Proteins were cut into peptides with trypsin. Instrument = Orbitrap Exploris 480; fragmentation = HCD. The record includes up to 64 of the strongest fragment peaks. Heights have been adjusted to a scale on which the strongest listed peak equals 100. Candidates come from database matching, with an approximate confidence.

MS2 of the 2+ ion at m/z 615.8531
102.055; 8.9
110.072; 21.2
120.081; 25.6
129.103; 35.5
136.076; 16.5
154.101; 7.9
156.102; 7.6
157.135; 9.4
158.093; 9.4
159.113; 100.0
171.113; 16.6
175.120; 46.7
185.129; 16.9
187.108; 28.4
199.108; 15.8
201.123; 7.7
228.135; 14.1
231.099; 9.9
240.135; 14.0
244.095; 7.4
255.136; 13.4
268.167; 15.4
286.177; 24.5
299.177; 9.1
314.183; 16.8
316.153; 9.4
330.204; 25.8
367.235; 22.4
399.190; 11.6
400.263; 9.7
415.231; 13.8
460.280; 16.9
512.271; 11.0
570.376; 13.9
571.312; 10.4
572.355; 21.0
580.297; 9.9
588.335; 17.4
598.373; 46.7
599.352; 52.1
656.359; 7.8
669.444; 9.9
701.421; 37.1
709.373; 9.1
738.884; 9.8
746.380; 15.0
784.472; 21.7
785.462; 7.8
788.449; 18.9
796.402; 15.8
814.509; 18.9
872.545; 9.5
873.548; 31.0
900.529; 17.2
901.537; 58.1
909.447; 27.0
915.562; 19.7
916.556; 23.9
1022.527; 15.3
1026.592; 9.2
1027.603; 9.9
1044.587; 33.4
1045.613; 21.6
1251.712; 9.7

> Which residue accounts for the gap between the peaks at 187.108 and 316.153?
The gap equals 129.045 and corresponds to glutamate (E), which has a residue mass of 129.043.

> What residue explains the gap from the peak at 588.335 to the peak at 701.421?
Gap of 113.086 observed, consistent with residue mass 113.084 for leucine or isoleucine (L/I).

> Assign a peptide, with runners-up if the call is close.
SVETLIQAIEK
Confidence: 0.99

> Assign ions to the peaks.
- 102.055: imm E
- 129.103: y1-H2O
- 159.113: a2
- 187.108: b2
- 316.153: b3
- 399.190: b4-H2O
- 460.280: y4
- 512.271: b5-H2O
- 571.312: y5-NH3
- 588.335: y5
- 701.421: y6
- 814.509: y7
- 915.562: y8
- 1026.592: y9-H2O
- 1027.603: y9-H2O isotope
- 1044.587: y9

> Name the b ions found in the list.
b2 and b3.

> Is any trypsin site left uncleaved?
There are none.